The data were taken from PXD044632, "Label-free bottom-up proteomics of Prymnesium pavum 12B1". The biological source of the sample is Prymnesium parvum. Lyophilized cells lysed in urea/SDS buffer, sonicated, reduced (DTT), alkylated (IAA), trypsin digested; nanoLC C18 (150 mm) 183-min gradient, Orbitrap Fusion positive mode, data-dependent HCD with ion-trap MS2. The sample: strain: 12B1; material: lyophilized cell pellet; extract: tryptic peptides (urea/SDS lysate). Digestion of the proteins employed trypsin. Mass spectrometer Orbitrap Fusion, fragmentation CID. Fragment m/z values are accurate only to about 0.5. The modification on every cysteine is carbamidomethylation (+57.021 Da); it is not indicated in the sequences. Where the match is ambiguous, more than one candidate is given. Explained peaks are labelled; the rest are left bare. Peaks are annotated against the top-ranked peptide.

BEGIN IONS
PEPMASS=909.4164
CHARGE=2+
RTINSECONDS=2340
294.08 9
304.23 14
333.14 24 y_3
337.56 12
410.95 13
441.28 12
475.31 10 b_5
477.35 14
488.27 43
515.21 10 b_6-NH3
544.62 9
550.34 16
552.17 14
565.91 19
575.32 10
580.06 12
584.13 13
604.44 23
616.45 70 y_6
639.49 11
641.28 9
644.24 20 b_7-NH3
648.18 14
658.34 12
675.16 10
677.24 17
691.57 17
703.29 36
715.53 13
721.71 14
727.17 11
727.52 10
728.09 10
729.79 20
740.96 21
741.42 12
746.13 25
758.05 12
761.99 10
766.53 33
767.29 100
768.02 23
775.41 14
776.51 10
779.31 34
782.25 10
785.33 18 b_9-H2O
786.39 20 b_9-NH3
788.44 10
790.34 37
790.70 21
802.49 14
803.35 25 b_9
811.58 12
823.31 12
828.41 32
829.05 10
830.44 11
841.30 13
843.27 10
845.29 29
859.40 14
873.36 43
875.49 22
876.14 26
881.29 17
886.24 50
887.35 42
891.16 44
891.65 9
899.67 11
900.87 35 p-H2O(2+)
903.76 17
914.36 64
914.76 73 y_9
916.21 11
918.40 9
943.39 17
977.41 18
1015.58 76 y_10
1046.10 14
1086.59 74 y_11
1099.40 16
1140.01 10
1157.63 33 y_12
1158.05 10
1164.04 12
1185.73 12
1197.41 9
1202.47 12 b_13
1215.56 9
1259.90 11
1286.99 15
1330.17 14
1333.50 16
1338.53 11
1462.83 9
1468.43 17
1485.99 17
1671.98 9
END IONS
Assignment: MGTANGEAATPSNPSVADK [99%]
PTMs: none | Bond coverage: 7 of 18 | Taxon: Prymnesium parvum | Residues the ladder does not order: M1-N5, G6-E7, P11-N13, P14-V16, A17-K19